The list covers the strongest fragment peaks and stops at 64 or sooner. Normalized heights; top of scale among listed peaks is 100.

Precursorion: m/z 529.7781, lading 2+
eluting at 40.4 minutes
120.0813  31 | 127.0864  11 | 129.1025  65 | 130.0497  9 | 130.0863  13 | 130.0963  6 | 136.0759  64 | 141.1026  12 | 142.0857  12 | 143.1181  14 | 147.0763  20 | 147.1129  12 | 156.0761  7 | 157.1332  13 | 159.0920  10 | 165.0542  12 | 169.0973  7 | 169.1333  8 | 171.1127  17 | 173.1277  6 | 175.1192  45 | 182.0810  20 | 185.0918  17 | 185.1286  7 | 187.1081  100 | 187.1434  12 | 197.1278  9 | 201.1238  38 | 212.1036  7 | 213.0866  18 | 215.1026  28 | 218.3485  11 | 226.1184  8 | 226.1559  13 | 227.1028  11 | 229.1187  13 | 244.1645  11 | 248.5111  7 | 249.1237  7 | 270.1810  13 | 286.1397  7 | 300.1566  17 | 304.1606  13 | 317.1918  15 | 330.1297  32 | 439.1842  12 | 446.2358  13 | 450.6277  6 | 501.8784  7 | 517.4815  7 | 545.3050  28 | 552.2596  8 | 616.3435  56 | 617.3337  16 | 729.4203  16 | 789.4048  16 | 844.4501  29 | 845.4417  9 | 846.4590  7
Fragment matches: 175.1192 [y1] | 317.1918 [y3] | 446.2358 [y4] | 545.3050 [y5] | 616.3435 [y6] | 729.4203 [y7] | 844.4501 [y8] | 215.1026 [b2] | 330.1297 [b3] | 187.1081 [a2] | 300.1566 [DIA internal]
What it could be:
  DVDIAVEAAR - firm
Monoisotopic mass: 1057.5404 Da | Mass error: +1.2 ppm | Bonds covered: 7 of 9 | Neutral mass: 1057.542 Da | Stretches of unproven order: D1-V2

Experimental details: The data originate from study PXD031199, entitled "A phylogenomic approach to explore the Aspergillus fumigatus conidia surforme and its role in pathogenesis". Experimental condition: material: conidial surface peptides (trypsin shaving); medium: potato dextrose agar. Protease for the digest: trypsin. Recorded on Q Exactive HF.